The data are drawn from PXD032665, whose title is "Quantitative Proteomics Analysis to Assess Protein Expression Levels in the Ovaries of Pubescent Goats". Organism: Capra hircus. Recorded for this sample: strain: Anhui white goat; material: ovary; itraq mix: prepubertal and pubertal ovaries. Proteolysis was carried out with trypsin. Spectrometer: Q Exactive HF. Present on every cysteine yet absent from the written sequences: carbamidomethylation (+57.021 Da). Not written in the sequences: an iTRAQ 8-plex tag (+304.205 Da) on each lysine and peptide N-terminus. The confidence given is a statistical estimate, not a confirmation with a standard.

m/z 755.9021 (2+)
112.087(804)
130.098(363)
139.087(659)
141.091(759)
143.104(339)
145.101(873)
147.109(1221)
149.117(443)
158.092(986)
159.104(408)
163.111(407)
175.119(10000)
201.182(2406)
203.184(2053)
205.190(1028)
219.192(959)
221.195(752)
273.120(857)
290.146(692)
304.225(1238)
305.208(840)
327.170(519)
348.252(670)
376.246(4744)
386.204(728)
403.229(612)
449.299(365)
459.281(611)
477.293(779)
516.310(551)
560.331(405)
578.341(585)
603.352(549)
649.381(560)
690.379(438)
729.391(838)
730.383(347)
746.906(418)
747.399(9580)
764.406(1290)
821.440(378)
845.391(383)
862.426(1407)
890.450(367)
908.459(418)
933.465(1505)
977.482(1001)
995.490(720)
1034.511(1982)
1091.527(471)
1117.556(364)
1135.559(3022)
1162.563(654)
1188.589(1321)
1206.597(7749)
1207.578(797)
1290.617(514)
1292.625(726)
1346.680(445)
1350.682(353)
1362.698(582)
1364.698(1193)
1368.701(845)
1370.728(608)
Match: ATTADGSSILDR - confident, 99%
PTMs: only the fixed ones | Molecular formula: C55[13C]7H107N18[15N]O24 | Cleavages seen: 11 of 11 | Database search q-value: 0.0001 | Neutral mass: 1509.790 Da | Residues the ladder does not order: none
Ion assignments: 112.087 immonium R-NH3 | 158.092 y1-NH3 | 175.119 y1 | 273.120 y2-NH3 | 290.146 y2 | 348.252 a1 | 376.246 b1 | 386.204 y3-NH3 | 403.229 y3 | 449.299 a2 | 459.281 b2-H2O | 477.293 b2 | 516.310 y4 | 560.331 b3-H2O | 578.341 b3 | 603.352 y5 | 649.381 b4 | 690.379 y6 | 729.391 y7-H2O | 730.383 y7-NH3 | 746.906 precursor-H2O 2+ | 747.399 y7 | 764.406 b5 | 821.440 b6 | 845.391 y8-NH3 | 862.426 y8 | 890.450 b7-H2O | 908.459 b7 | 933.465 y9 | 977.482 b8-H2O | 995.490 b8 | 1034.511 y10 | 1117.556 y11-H2O | 1135.559 y11